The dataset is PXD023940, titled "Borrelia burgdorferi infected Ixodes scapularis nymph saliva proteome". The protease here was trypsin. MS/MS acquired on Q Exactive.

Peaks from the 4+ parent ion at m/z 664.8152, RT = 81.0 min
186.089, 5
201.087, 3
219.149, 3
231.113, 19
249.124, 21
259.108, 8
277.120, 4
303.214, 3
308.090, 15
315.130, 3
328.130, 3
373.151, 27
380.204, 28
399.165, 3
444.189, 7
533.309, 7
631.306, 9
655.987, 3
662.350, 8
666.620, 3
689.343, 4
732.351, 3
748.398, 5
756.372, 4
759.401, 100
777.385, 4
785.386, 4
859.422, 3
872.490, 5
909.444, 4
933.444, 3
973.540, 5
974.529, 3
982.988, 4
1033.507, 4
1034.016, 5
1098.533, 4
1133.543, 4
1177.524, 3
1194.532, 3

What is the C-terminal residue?
It is lysine (K).

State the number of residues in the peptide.
Its length is 22 residues.

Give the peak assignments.
| m/z | ion |
|---|---|
| 186.09 | internal-NA |
| 201.09 | internal-AE |
| 249.12 | a2 |
| 259.11 | b2-18 |
| 277.12 | b2 |
| 303.21 | y2 |
| 315.13 | internal-NAE |
| 373.15 | b3-18 |
| 380.20 | y6(2+) |
| 444.19 | b4-18 |
| 533.31 | y4 |
| 662.35 | y5 |
| 689.34 | y17(3+) |
| 732.35 | y18(3+) |
| 759.40 | y6 |
| 785.39 | y13(2+) |
| 872.49 | y7 |
| 909.44 | y15(2+) |
| 973.54 | y8 |
| 982.99 | y16(2+) |
| 1033.51 | y17(2+) |
| 1034.02 | y17(2+) 13C |
| 1133.54 | y9 |
| 1177.52 | b20(2+) |

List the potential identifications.
EFNAETFTFHADIC[Carbamidomethyl]TLPETERK - confident, 99%

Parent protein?
Albumin (ALB, P49065, Oryctolagus cuniculus), residues 525 to 546.

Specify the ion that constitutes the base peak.
It is y6 at m/z 759.401: the last 6 residues (PETERK), charge 1+.